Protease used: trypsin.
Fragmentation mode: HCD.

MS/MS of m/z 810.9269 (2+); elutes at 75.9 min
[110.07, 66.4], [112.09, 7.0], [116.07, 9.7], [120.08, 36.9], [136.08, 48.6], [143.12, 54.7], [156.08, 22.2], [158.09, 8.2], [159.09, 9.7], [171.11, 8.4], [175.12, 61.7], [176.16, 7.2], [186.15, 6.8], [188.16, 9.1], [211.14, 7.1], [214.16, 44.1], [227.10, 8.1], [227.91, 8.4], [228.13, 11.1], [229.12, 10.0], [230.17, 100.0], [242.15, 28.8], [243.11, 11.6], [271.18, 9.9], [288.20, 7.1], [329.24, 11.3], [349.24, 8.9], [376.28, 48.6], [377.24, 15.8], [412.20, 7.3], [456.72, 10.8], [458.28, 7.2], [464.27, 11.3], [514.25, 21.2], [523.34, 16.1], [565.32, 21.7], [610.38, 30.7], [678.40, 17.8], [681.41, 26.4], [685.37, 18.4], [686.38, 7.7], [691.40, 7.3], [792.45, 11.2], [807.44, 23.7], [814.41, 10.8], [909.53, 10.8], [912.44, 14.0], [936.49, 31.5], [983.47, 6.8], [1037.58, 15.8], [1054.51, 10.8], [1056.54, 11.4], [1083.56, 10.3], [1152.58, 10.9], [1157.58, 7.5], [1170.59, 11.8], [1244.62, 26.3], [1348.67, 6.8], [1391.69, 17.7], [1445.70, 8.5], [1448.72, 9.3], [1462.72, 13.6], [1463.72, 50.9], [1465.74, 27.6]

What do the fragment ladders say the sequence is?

The uncharged mass of the precursor at m/z 810.9269 (2+) is 1619.839 Da.

y series, reading in from the C-terminus, initial value water plus a proton (19.018):
y1 175.12: +156.10 = R
y2 288.20: +113.08 = L/I
y 685.37: +397.17 = residues not identified by this step
y 814.41: +129.04 = E
y 1056.54: +242.13 = tentatively E + L/I, order unknown
y 1157.58: +101.04 = T
y 1244.62: +87.04 = S
Delta mass, final y ion to intact peptide (MH+): 376.23 = F with the terminal +229.16

From the N-terminus, the b series, with one proton (1.007) as its origin:
b1 377.24: +376.23 = F with the terminal +229.16
b2 464.27: +87.03 = S
b3 565.32: +101.05 = T
b4 678.40: +113.08 = L/I
b5 807.44: +129.04 = E
b6 936.49: +129.05 = E
b7 1083.56: +147.07 = F
b8 1170.59: +87.03 = S
Taking water and the last b ion from MH+ leaves 432.25 = residues not identified by this step

Between the cleavages of b 1170.59 and y 288.20, by the precursor mass: 163.06 = Y

Result: (+229.16)-FSTIEEFSYIR, 1619.840 Da (calculated). The steps do not tell L from I, so the letters chosen there are not shown by the ladders.

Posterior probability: 99%
Fragment ions:
immonium R-NH3 112.09
immonium F 120.08
immonium Y 136.08
y1-NH3 158.09
y1 175.12
tag ion 230.17
y2-NH3 271.18
y2 288.20
a1 349.24
b1 377.24
b2 464.27
b3 565.32
b4 678.40
y5 685.37
b5 807.44
y6 814.41
b6 936.49
y8 1056.54
b7 1083.56
b8-H2O 1152.58
y9 1157.58
b8 1170.59
y10 1244.62